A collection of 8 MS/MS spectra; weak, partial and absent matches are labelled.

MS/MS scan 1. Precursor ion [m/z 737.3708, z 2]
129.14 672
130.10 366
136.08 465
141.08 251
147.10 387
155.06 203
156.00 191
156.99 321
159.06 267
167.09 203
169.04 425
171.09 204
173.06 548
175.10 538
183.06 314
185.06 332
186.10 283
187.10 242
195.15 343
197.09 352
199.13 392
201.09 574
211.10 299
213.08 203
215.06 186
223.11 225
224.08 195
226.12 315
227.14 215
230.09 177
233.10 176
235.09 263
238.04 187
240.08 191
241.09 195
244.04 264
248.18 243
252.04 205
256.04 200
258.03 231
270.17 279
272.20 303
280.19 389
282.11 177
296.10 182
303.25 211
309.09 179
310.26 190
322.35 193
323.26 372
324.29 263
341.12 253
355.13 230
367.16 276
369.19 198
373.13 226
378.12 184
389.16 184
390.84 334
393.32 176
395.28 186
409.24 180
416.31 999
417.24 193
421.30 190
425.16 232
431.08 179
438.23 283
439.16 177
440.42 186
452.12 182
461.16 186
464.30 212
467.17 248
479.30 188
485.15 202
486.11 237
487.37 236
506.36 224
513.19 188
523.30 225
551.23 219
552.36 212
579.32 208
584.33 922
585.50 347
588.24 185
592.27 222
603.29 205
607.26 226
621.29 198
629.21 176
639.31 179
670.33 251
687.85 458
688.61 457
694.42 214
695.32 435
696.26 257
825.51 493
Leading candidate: AEAS(ph)PIIQPAPATK (0.99)
Labelled peaks: 129.14 [y1-H2O] | 147.10 [y1] | 173.06 [a2] | 183.06 [b2-H2O] | 201.09 [b2] | 244.04 [a3] | 248.18 [y2] | 272.20 [b3] | 341.12 [b4-H3PO4] | 416.31 [y4] | 417.24 [y4 isotope] | 438.23 [b5-H3PO4] | 439.16 [b4] | 487.37 [y5] | 551.23 [b6-H3PO4] | 584.33 [y6] | 585.50 [y6 isotope] | 621.29 [a6] | 694.42 [y7-H2O] | 825.51 [y8]

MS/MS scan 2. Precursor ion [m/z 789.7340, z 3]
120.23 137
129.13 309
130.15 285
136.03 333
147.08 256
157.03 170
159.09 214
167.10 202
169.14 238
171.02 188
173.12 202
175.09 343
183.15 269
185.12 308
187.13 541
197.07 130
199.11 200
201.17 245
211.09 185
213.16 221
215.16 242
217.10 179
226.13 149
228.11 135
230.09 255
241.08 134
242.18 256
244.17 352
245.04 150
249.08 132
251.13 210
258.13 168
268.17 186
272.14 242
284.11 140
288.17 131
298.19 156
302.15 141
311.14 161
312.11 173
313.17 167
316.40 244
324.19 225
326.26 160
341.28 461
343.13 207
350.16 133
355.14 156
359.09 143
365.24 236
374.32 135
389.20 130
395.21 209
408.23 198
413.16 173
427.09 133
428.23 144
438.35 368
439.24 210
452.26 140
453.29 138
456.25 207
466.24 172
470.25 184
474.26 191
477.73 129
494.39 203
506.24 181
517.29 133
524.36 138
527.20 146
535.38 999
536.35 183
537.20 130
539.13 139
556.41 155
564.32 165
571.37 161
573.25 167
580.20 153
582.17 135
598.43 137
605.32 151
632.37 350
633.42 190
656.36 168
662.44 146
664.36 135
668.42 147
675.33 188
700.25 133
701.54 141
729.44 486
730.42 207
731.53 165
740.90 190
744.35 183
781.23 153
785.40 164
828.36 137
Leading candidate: TLSSPSLQTDGLTAS(ph)VPPPPPPK (0.45); TLSSPSLQTDGLT(ph)ASVPPPPPPK (0.40); TLSSPSLQT(ph)DGLTASVPPPPPPK (0.10); TLSSPS(ph)LQTDGLTASVPPPPPPK (0.05)
Labelled peaks under the best match: 129.13 [y1-H2O] | 147.08 [y1] | 187.13 [a2] | 215.16 [b2] | 226.13 [y2-H2O] | 244.17 [y2] | 302.15 [b3] | 324.19 [y3-NH3] | 341.28 [y3] | 389.20 [b4] | 438.35 [y4] | 517.29 [y5-H2O] | 535.38 [y5] | 536.35 [y5 isotope] | 573.25 [b6] | 632.37 [y6] | 633.42 [y6 isotope] | 668.42 [b7-H2O] | 729.44 [y7] | 730.42 [y7 isotope]

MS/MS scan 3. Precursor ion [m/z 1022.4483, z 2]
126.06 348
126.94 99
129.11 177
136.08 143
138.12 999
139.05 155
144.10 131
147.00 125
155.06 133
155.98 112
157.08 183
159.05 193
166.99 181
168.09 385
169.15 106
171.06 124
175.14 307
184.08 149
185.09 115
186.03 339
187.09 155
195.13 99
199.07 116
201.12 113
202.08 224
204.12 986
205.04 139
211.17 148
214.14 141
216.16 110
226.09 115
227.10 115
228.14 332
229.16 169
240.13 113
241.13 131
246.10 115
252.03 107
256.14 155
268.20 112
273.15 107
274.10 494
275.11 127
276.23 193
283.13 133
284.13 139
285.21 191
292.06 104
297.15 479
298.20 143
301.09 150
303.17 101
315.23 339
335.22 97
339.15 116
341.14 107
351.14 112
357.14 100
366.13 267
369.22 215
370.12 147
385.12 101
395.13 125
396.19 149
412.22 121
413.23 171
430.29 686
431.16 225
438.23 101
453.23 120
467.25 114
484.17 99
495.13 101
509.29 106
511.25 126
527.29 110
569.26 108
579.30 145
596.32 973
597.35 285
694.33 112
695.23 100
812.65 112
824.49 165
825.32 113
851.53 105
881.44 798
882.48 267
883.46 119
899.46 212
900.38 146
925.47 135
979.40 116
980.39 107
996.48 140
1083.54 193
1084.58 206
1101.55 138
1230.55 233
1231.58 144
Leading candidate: INSVSSQFSDGPMPS(ph)PSAR (0.90); INSVSSQFSDGPMPSPS(ph)AR (0.05)
Labelled peaks under the best match: 175.14 [y1] | 211.17 [b2-NH3] | 228.14 [b2] | 246.10 [y2] | 297.15 [b3-H2O] | 315.23 [b3] | 396.19 [b4-H2O] | 412.22 [y4-H2O] | 413.23 [y4-NH3] | 430.29 [y4] | 431.16 [y4 isotope] | 579.30 [y5-H2O] | 596.32 [y6-H3PO4] | 694.33 [y6] | 824.49 [y8-H3PO4] | 825.32 [y7] | 881.44 [y9-H3PO4] | 882.48 [y9-H3PO4 isotope] | 979.40 [y9] | 996.48 [y10-H3PO4] | 1083.54 [y11-H3PO4] | 1230.55 [y12-H3PO4] | 1231.58 [y12-H3PO4 isotope]

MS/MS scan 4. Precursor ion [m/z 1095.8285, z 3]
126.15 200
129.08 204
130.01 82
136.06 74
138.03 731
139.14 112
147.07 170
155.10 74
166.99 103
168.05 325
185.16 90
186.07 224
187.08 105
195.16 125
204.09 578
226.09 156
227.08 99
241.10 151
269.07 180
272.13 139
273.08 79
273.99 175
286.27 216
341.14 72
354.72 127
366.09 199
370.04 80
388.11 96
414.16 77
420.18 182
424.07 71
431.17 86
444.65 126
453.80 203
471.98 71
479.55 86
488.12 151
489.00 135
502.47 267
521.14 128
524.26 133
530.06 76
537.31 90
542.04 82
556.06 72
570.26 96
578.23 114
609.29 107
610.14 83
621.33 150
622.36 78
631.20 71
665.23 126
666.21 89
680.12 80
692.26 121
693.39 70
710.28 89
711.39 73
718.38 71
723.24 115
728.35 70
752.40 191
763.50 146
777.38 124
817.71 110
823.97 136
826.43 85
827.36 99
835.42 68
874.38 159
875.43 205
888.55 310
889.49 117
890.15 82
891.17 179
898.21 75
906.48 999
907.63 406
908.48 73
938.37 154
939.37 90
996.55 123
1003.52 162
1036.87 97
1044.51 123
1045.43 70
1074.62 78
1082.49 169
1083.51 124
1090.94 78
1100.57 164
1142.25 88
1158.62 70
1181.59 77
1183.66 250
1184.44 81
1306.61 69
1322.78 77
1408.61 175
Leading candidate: ERPPETLT(ph)PPPPYGHQPQTGSGESSGTTGDK (0.95)
Labelled peaks: 129.08 [y1-H2O] | 136.06 [imm(Y)] | 147.07 [y1] | 269.07 [b2-NH3] | 286.27 [b2] | 420.18 [y4] | 453.80 [b8-H3PO4++] | 502.47 [b9-H3PO4++] | 521.14 [y5] | 578.23 [y6] | 609.29 [b5] | 665.23 [y7] | 692.26 [b6-H2O] | 710.28 [b6] | 752.40 [y8] | 826.43 [b15-H3PO4++] | 875.43 [b15++] | 906.48 [b8-H3PO4] | 907.63 [b8-H3PO4 isotope] | 938.37 [y10] | 939.37 [y10 isotope] | 1044.51 [y21++] | 1082.49 [y12] | 1100.57 [b10-H3PO4] | 1181.59 [b10-NH3] | 1183.66 [y13] | 1408.61 [y15]

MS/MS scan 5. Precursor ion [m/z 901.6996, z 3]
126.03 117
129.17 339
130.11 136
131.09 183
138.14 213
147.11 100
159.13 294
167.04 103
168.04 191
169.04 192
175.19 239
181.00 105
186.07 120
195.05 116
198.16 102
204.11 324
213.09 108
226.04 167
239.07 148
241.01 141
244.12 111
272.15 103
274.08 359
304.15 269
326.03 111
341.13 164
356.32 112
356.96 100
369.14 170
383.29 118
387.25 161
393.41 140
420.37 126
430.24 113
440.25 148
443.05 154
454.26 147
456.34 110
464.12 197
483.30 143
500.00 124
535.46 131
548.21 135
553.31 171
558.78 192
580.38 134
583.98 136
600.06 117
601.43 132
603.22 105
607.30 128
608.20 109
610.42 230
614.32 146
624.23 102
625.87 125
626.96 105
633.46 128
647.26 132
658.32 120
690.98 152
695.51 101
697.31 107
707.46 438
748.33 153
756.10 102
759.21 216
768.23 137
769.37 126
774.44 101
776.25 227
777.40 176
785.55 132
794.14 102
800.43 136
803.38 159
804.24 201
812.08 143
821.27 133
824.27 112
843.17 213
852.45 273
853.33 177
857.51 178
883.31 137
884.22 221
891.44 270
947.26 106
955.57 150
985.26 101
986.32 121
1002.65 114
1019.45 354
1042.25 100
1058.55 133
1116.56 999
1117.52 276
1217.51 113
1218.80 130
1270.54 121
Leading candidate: SADAGSQKDSDDS(ph)AATPQDETIEER (0.40); SADAGS(ph)QKDSDDSAATPQDETIEER (0.35); SADAGSQKDS(ph)DDSAATPQDETIEER (0.15); SADAGSQKDSDDSAAT(ph)PQDETIEER (0.10)
Labelled peaks under the best match: 131.09 [a2] | 159.13 [b2] | 175.19 [y1] | 274.08 [b3] | 304.15 [y2] | 647.26 [y5] | 821.27 [y14++] | 891.44 [y7] | 1019.45 [y8] | 1116.56 [y9] | 1117.52 [y9 isotope] | 1217.51 [y10]

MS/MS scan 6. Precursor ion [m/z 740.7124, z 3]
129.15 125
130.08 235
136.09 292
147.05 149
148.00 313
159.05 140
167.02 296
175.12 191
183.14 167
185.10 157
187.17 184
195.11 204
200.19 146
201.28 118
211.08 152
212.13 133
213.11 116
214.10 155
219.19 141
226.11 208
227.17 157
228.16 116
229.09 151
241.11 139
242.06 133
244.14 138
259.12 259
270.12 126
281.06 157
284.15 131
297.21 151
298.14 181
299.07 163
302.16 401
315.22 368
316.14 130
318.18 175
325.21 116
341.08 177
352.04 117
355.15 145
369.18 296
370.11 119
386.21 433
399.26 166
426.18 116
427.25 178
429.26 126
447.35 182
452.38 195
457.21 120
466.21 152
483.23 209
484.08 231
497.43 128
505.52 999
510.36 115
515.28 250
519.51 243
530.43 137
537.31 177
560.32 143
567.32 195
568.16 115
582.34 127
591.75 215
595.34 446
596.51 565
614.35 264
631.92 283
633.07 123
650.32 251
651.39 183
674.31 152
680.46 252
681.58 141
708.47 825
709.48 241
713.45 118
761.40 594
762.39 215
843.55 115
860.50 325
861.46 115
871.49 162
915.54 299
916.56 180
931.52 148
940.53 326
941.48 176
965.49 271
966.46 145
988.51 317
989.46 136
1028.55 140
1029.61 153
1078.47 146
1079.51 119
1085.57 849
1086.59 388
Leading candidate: LREPVLYS(ph)PPGAVFVEPNR (0.99)
Labelled peaks: 136.09 [imm(Y)] | 175.12 [y1] | 200.19 [b3++] | 270.12 [b2] | 298.14 [b5++] | 369.18 [y3-NH3] | 386.21 [y3] | 399.26 [b3] | 515.28 [y4] | 591.75 [y11++] | 595.34 [b5] | 596.51 [b11-H3PO4++] | 614.35 [y5] | 631.92 [b12-H3PO4++] | 761.40 [y6] | 762.39 [y6 isotope] | 860.50 [y7] | 861.46 [y7 isotope] | 871.49 [b7] | 931.52 [y8] | 940.53 [b8-H3PO4] | 941.48 [b8-H3PO4 isotope] | 988.51 [y9] | 989.46 [y9 isotope] | 1085.57 [y10] | 1086.59 [y10 isotope]

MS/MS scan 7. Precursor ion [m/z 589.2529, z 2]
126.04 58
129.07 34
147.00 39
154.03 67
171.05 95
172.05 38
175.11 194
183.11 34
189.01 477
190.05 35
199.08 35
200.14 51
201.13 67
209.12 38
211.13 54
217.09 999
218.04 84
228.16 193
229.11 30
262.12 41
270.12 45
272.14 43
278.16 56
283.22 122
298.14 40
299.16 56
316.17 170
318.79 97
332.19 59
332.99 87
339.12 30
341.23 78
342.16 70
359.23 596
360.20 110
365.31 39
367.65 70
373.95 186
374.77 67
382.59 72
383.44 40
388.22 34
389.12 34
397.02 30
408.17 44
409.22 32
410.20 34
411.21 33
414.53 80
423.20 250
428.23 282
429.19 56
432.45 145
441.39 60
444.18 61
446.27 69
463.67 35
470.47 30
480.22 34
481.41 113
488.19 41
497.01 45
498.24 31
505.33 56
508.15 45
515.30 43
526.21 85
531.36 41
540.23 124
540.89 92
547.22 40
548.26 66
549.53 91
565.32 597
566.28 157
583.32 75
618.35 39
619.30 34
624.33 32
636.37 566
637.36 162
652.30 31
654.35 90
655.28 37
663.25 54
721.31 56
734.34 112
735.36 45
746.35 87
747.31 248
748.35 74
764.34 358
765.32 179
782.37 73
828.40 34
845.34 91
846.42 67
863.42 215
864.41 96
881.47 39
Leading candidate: SEVQAHS(ph)PSR (0.99)
Labelled peaks: 175.11 [y1] | 189.01 [a2] | 199.08 [b2-H2O] | 217.09 [b2] | 262.12 [y2] | 283.22 [y5-H3PO4++] | 298.14 [b3-H2O] | 316.17 [b3] | 318.79 [y6-H3PO4++] | 341.23 [y3-H2O] | 359.23 [y3] | 360.20 [y3 isotope] | 428.23 [y4-H3PO4] | 429.19 [y4-H3PO4 isotope] | 432.45 [y8-H3PO4++] | 444.18 [b4] | 481.41 [y8++] | 515.30 [b5] | 526.21 [y4] | 540.23 [prec-H3PO4++] | 565.32 [y5-H3PO4] | 566.28 [y5-H3PO4 isotope] | 636.37 [y6-H3PO4] | 637.36 [y6-H3PO4 isotope] | 652.30 [b6] | 663.25 [y5] | 721.31 [b7-H3PO4] | 734.34 [y6] | 735.36 [y6 isotope] | 764.34 [y7-H3PO4] | 765.32 [y7-H3PO4 isotope] | 845.34 [y7-NH3] | 863.42 [y8-H3PO4] | 864.41 [y8-H3PO4 isotope]

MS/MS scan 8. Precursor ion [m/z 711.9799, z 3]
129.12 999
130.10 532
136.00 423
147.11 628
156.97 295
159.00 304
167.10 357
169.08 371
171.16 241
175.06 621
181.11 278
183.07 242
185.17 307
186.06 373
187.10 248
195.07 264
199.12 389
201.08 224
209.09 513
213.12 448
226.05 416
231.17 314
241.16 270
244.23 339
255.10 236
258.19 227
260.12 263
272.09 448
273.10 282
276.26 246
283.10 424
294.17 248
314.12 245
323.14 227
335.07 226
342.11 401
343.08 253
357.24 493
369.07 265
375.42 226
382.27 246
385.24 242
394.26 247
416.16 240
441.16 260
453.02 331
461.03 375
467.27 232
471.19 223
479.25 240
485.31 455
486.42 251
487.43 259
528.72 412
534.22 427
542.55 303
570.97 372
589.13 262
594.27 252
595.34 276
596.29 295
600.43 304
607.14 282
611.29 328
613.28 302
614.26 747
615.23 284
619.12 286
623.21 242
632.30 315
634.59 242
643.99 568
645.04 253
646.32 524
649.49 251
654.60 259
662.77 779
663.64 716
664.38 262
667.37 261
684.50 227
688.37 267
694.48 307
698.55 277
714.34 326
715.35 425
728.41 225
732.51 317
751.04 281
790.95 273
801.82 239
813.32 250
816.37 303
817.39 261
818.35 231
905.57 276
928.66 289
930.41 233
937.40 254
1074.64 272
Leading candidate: EPGQAS(ph)PTPDEETDDKPLK (0.90); EPGQASPT(ph)PDEETDDKPLK (0.10)
Labelled peaks under the best match: 129.12 [y1-H2O] | 147.11 [y1] | 199.12 [a2] | 260.12 [y2] | 357.24 [y3] | 467.27 [y4-H2O] | 485.31 [y4] | 595.34 [y10++ or b11++] | 600.43 [y5] | 643.99 [y11++] | 694.48 [y12++] | 715.35 [y6] | 816.37 [y7] | 905.57 [y17-H3PO4++] | 1074.64 [y9]

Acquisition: The specimen is from Mus musculus. The peptides were measured on Orbitrap Fusion Lumos. Fragments were measured at unit resolution, so match them within 0.5 m/z.